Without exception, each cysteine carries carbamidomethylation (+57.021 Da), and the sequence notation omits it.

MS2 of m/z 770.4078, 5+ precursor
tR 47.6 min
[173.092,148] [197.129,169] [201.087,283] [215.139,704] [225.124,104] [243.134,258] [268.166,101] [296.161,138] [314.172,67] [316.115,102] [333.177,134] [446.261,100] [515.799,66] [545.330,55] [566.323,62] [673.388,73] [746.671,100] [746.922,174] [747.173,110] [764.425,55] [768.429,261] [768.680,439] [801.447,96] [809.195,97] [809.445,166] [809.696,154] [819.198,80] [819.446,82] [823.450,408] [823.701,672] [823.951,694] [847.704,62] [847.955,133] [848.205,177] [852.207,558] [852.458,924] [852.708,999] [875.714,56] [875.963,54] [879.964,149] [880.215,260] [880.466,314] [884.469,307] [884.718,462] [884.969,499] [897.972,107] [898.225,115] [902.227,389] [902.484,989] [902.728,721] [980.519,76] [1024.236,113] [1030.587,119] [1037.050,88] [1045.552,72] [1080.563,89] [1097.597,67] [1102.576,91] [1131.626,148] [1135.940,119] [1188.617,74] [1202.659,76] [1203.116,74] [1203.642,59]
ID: ELAEDGYSGVEVRVTPSRTEIIIMATKTQQVLGEK
Est. probability: 0.90
Chemical formula: C166H279N45O57S; Monoisotopic mass: 3847.0037 Da; Error: -0.3 ppm; Intensity explained: 16%; Measured neutral mass: 3847.003 Da; Order not fixed by the main ion series: E1-L2, G6-Y7, S8-A25, K27-T28, G33-K35
Peak identities: 333.177 [y3]; 446.261 [y4]; 545.330 [y5]; 673.388 [y6]; 801.447 [y7]; 1030.587 [y9]; 515.799 [y9^2]; 566.323 [y10^2]; 1024.236 [y28^3]; 1097.597 [y30^3]; 1135.940 [y31^3]; 243.134 [b2]; 314.172 [b3]; 225.124 [b2-H2O]; 296.161 [b3-H2O]; 215.139 [a2]; 316.115 [internal-AED]

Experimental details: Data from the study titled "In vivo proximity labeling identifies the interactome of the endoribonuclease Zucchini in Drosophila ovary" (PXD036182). The sample was taken from Drosophila melanogaster. Sample details: material: ovary; genotype: transgenic Zucchini-TurboID; treatment: bait: Zucchini-TurboID; extract: streptavidin-enriched biotinylated peptides. Protein digestion was performed with trypsin. Fragment spectra were generated by HCD and measured on Orbitrap Eclipse.